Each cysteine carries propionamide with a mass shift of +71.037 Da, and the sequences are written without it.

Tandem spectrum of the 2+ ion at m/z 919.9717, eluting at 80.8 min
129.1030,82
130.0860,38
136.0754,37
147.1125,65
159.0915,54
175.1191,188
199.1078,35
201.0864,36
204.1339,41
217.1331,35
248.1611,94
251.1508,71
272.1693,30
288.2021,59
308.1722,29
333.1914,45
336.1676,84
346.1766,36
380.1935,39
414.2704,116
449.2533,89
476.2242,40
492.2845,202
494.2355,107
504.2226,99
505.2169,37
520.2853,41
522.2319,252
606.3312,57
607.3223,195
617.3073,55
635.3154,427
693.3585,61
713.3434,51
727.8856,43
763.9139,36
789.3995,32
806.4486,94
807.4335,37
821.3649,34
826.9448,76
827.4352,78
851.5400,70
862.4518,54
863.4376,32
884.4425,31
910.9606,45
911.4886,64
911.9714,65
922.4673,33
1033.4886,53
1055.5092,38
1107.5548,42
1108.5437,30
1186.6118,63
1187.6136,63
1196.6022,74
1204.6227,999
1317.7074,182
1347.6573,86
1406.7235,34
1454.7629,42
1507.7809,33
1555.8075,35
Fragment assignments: 147.1125 y(1) | 248.1611 y(2) | 492.2845 y(4) | 606.3312 y(5) | 693.3585 y(6) | 806.4486 y(7) | 1107.5548 y(10) | 1204.6227 y(11) | 1317.7074 y(12) | 1454.7629 y(13) | 727.8856 y(13)++ | 1555.8075 y(14) | 826.9448 y(15)++ | 862.4518 y(16)++ | 522.2319 b(5) | 635.3154 b(6) | 1033.4886 b(10) | 617.3073 b(12)++ | 1347.6573 b(13) | 129.1030 y(1)-H2O | 130.0860 y(1)-NH3 | 789.3995 y(7)-NH3 | 1186.6118 y(11)-H2O | 1187.6136 y(11)-NH3 | 504.2226 b(5)-H2O | 494.2355 a(5) | 607.3223 a(6) | 910.9606 prec-H2O++ | 199.1078 int. PT | 251.1508 int. HL | 336.1676 int. PTH | 346.1766 int. PFT | 449.2533 int. PTHL
Likeliest peptide: DAPTHLPSVDLSNPFTK
Certainty: 99%
Other contenders: none in contention
PTMs: none | Mass error: +4.2 ppm | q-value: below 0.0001 | Source protein: Regulation of nuclear pre-mRNA domain-containing protein 2 (RPRD2, Q5VT52) | Position in protein: 1230-1246 | Protein's organism: Homo sapiens | Neutral mass: 1837.929 Da

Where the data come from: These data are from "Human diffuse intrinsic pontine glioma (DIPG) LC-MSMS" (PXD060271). The sample under study is from Homo sapiens. For digestion, trypsin was used. The measurements used Q Exactive HF as the mass spectrometer and HCD for fragmentation.